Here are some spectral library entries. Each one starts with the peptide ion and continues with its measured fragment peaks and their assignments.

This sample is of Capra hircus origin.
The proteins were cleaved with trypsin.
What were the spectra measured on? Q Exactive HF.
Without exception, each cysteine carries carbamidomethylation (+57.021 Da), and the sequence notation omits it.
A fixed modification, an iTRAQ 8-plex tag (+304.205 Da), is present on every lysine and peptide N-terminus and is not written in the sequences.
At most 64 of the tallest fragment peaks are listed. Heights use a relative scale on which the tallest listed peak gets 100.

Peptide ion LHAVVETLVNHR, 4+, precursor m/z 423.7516
102.055	9	imm(E)
107.421	9	?
110.071	76	imm(H)
142.165	8	?
153.108	34	?
157.777	8	?
165.117	9	?
171.206	17	?
175.119	28	y1
192.684	9	?
227.412	18	?
235.084	10	?
245.092	9	?
252.109	12	int NH
278.179	59	b2^2+
305.207	9	?
313.699	100	b3^2+
349.235	20	?
363.232	29	b4^2+
412.767	11	b5^2+
418.293	27	b1
419.583	12	?
426.222	22	y3
525.291	25	y4
626.382	9	b3
780.714	9	?
1629.898	9	?
Certainty: confident, 99%

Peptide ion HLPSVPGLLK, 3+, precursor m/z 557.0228
101.071	6	?
110.071	7	imm(H)
141.092	7	?
141.102	13	?
143.103	4	?
145.100	7	?
147.108	21	?
153.108	12	?
155.081	12	?
157.097	4	?
165.104	5	?
165.117	5	?
167.081	7	?
185.094	4	?
187.144	12	?
200.139	9	?
201.183	23	?
203.184	13	?
219.193	14	?
221.195	9	?
221.637	8	b1^2+
268.166	9	int PGL
276.136	6	?
278.179	8	b2^2+
283.141	4	?
286.687	7	?
295.694	4	?
304.228	7	?
305.210	29	cleaved tag
348.254	7	?
361.215	8	b4-H2O^2+
375.245	5	?
376.247	100	?
414.270	9	a1
442.267	27	b1
451.315	82	y1
461.337	11	?
489.331	35	?
512.212	4	?
527.354	4	a2
529.239	6	?
546.353	10	?
555.353	13	b2
564.400	19	y2
572.368	37	?
590.379	27	?
604.320	4	?
676.303	12	?
678.442	7	?
685.454	5	?
689.884	12	?
703.463	7	?
734.509	5	y4
761.420	5	?
789.389	4	?
816.399	4	?
831.582	5	?
846.539	6	?
890.435	4	?
958.435	5	?
1074.561	4	?
1214.647	4	?
1381.766	5	?
1382.747	4	?
Certainty: probable, 95%

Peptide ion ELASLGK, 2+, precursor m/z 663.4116
139.086	3	?
141.091	6	?
141.103	3	?
143.104	3	?
145.101	7	?
147.109	10	?
149.116	3	?
159.104	4	?
163.111	4	?
188.110	3	?
201.182	32	?
203.184	29	?
205.190	10	?
219.193	13	?
221.194	12	?
223.201	4	?
305.207	6	?
344.202	3	?
362.229	4	?
372.711	3	?
374.230	3	?
392.238	4	?
406.260	3	a1
434.252	18	b1
451.314	9	y1
462.328	7	?
463.278	3	?
491.271	17	?
508.337	13	y2
547.339	5	b2
576.358	3	?
604.359	6	?
620.352	13	?
621.426	4	y3
677.415	4	a4
678.441	10	?
687.394	5	b4-H2O
705.407	5	b4
719.422	4	?
734.435	4	?
762.426	12	?
779.487	13	y5
818.495	4	b5
847.516	16	a6
875.511	8	b6
892.562	21	y6
893.521	27	?
977.596	4	?
1003.604	28	?
1004.590	10	?
1021.615	100	?
1077.640	3	?
1079.637	4	?
1103.616	3	?
1105.629	15	?
1107.637	17	?
1159.681	3	?
1161.693	9	?
1165.716	8	?
1167.708	4	?
1177.708	9	?
1179.710	25	?
1183.720	21	?
1185.725	16	?
Certainty: probable, 95%

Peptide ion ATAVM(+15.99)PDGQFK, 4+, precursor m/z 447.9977
101.071	15	imm(Q)
103.055	6	?
110.072	5	?
129.102	7	?
130.087	8	?
139.087	8	?
141.091	11	?
141.104	5	?
145.100	11	?
147.109	19	?
149.117	7	?
152.608	6	?
153.108	100	?
159.104	7	?
166.086	20	?
171.113	7	int AV
181.097	7	?
185.092	18	int PD-CO
186.089	6	?
201.182	35	?
203.183	24	?
205.190	16	?
213.087	36	int PD
215.120	5	?
219.193	26	?
221.194	20	?
223.201	11	?
230.146	9	?
231.113	8	?
247.110	6	int VM(+15.99)
251.665	9	?
265.664	20	?
269.125	15	?
270.108	16	int PDG
272.160	7	int TAV
278.114	5	?
280.094	4	?
287.135	31	?
305.208	19	cleaved tag
348.253	5	a1
353.145	5	?
370.172	7	?
376.246	55	b1
380.157	5	?
398.166	14	int PDGQ
433.262	8	?
451.314	85	y1
459.283	41	b2-H2O
471.762	7	?
476.305	5	?
477.294	36	b2
500.274	5	?
504.305	9	?
520.338	11	a3
530.320	28	b3-H2O
547.331	5	?
548.331	97	b3
598.383	25	y2
619.405	8	a4
629.389	11	b4-H2O
647.399	53	b4
730.436	8	b5-CH4SO
766.441	6	y4-NH3
794.440	15	b5
Certainty: confident, 99%

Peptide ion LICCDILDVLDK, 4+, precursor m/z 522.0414
129.102	4	?
133.043	38	imm(C(cam))
139.050	3	?
139.086	7	?
141.091	7	?
141.103	3	?
143.103	5	?
145.101	10	?
147.109	12	?
149.117	7	?
153.108	20	?
163.111	3	?
178.065	9	?
183.113	4	?
185.056	3	?
185.165	3	?
187.108	9	?
201.123	13	int DI-CO
201.181	16	?
203.184	11	?
205.190	9	?
219.192	14	?
221.194	9	?
223.201	7	?
229.118	16	int DI
230.060	6	?
248.070	3	int CD-CO
274.122	5	int IC
276.065	21	int CD
304.226	5	?
305.208	19	?
321.069	7	int CC
328.187	3	int LDV
342.202	4	int DIL
343.145	3	?
345.087	9	?
346.206	3	?
348.158	3	?
361.155	4	?
389.149	8	int CDI
390.297	9	a1
417.292	7	?
418.094	3	?
418.292	100	b1
436.096	33	int CCD
450.313	3	?
451.314	36	y1
457.230	3	int DILD
503.383	5	a2
530.378	3	?
531.377	45	b2
549.179	13	int ICCD
565.339	3	?
566.341	50	y2
600.397	5	?
662.263	4	?
679.425	13	y3
691.406	11	b3
778.495	3	y4
893.521	3	y5
965.464	3	?
966.465	41	b5
1079.548	8	b6
1307.662	4	b8
Certainty: confident, 99%

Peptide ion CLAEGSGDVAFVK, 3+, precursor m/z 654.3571
102.055	9	imm(E)
127.050	3	int GS-H2O
129.102	5	?
133.117	3	?
139.087	7	?
141.093	5	?
141.105	7	?
143.104	5	?
145.061	13	int GS
145.100	11	?
147.108	16	?
149.116	7	?
163.111	5	?
171.113	3	int VA
184.073	4	?
187.108	6	?
191.118	15	int AF-CO
201.086	6	int AE
201.182	31	?
203.184	14	?
205.190	11	?
215.123	10	?
219.111	9	int AF
219.150	15	?
219.192	29	?
221.194	15	?
223.201	8	?
233.128	7	?
260.088	13	int SGD
289.667	5	?
295.105	3	?
299.098	7	?
305.209	13	cleaved tag
313.114	3	?
317.109	19	int GSGD
325.186	8	?
374.231	18	?
380.201	4	?
389.706	4	?
428.142	8	?
437.245	8	a1
446.152	7	?
450.315	3	?
451.315	100	y1
465.240	60	b1
487.315	6	?
517.183	4	?
538.750	6	?
550.393	45	y2
578.324	46	b2
621.367	7	a3
649.361	54	b3
697.452	32	y3
750.413	6	a4
768.486	19	y4
778.403	45	b4
835.425	19	b5
904.453	4	b6-H2O
922.461	6	b6
979.485	4	b7
1076.487	6	b8-H2O
1094.505	86	b8
1193.574	8	b9
1264.615	7	b10
Certainty: confident, 99%